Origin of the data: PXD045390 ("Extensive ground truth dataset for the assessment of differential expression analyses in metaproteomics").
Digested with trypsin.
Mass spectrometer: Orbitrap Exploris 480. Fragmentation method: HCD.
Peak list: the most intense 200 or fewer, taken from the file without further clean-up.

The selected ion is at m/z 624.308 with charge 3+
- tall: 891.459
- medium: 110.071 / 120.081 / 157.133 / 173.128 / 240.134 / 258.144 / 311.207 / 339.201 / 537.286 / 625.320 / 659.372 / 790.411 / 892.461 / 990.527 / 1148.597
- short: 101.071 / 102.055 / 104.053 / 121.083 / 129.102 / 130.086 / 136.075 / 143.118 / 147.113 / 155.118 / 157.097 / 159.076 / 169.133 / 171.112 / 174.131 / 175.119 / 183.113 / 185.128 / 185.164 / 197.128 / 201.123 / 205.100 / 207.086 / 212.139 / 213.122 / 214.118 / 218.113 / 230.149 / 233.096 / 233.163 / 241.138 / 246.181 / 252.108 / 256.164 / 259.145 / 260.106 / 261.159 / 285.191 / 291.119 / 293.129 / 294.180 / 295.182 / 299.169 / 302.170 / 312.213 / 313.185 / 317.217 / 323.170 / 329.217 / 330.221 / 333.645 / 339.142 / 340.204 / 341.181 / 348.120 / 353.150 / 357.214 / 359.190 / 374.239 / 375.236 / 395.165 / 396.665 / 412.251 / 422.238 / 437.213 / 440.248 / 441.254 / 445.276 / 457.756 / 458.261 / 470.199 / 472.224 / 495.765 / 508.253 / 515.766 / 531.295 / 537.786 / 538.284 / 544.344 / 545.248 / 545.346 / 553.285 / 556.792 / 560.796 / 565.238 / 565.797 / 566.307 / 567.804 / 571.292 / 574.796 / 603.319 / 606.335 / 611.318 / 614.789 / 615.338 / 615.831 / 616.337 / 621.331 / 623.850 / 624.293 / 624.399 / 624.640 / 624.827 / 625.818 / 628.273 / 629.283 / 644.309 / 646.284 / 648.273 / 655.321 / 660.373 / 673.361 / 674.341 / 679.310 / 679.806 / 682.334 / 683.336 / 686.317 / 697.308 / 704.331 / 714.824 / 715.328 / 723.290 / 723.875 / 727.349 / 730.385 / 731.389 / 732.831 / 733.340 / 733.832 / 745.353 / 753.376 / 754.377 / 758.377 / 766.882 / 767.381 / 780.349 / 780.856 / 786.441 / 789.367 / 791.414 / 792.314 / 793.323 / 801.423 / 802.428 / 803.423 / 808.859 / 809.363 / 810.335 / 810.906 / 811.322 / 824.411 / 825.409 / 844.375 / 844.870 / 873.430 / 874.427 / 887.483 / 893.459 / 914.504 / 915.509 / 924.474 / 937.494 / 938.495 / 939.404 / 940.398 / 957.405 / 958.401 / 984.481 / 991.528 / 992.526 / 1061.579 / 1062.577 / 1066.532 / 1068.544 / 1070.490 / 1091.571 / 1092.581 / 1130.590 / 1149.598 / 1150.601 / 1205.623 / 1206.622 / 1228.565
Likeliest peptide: HNSPETGSFLADHAIFK, 0.99
Molecular formula: C84H123N23O26 | Share of listed intensity explained: 21% | Bond coverage: 13 of 16 | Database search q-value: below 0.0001 | Neutral mass: 1869.902 Da | Order not fixed by the main ion series: H1-N2, P4-E5, D12-H13
Ions assigned: 102.055 [Imm-E], 110.071 [Imm-H], 120.081 [Imm-F], 121.083 [Imm-F isotope], 129.102 [y1-H2O], 130.086 [y1-NH3], 147.113 [y1], 252.108 [b2], 294.180 [y2], 295.182 [y2 isotope], 333.645 [b6 2+], 339.142 [b3], 353.150 [b7-H2O 2+], 395.165 [internal ADHA], 396.665 [b8-H2O 2+], 437.213 [internal LADH], 457.756 [y8 2+], 470.199 [b9-H2O 2+], 531.295 [y9 2+], 565.238 [b5], 565.797 [y10-H2O 2+], 603.319 [y11 2+], 648.273 [b6-H2O], 697.308 [b13 2+], 730.385 [y6], 731.389 [y6 isotope], 732.831 [b14 2+], 758.377 [y14-NH3 2+], 766.882 [y14 2+], 767.381 [y14 2+ isotope], 789.367 [b15 2+], 801.423 [y7], 802.428 [y7 isotope], 810.335 [b8], 914.504 [y8], 915.509 [y8 isotope], 939.404 [b9-H2O], 957.405 [b9], 958.401 [b9 isotope], 1061.579 [y9], 1062.577 [y9 isotope], 1070.490 [b10], 1130.590 [y10-H2O], 1148.597 [y10], 1149.598 [y10 isotope], 1150.601 [y10 2nd isotope], 1205.623 [y11], 1206.622 [y11 isotope]
Likely co-fragmented peptide: VGTVTMDVAGAVK (2+, m/z 624.34): 157.097 [b2], 246.181 [y2], 258.144 [b3], 317.217 [y3], 357.214 [b4], 374.239 [y4], 445.276 [y5], 458.261 [b5], 544.344 [y6], 659.372 [y7], 704.331 [b7], 790.411 [y8], 874.427 [b9], 891.459 [y9], 990.527 [y10], 1091.571 [y11]